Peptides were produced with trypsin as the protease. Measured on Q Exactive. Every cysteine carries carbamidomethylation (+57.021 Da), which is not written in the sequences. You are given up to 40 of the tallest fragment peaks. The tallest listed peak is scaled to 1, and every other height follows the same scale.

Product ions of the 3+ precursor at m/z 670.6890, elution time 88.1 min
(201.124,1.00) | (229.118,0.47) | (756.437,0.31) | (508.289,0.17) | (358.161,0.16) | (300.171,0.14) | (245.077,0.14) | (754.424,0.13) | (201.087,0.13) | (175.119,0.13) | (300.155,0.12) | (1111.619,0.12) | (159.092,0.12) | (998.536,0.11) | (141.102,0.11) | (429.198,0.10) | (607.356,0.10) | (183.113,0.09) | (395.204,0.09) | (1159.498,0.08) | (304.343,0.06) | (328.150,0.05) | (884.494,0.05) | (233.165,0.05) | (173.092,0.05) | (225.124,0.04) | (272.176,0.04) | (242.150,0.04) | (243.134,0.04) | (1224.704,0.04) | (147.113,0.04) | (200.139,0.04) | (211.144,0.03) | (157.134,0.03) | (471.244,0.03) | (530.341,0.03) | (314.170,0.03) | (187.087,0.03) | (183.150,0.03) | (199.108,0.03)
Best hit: DLAELDELLNQPEINRK - near certain
Modifications: none
Chemical formula: C86H144N24O31
Precursor mass error: +1.1 ppm
Explained intensity: 66%
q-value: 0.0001
Order not shown by the fragments: D1-L2, L5-E7, P12-E13, I14-R16
Labelled peaks: 147.113: y1, 173.092: internal-AE-CO, 201.087: internal-AE, 201.124: a2, 225.124: internal-EL-H2O, 229.118: b2, 243.134: internal-EL, 245.077: internal-DE, 300.155: b3, 314.170: internal-LAE, 358.161: internal-ELD, 429.198: b4, 471.244: internal-LDEL, 530.341: y4, 756.437: y6, 884.494: y7, 998.536: y8, 1111.619: y9, 1224.704: y10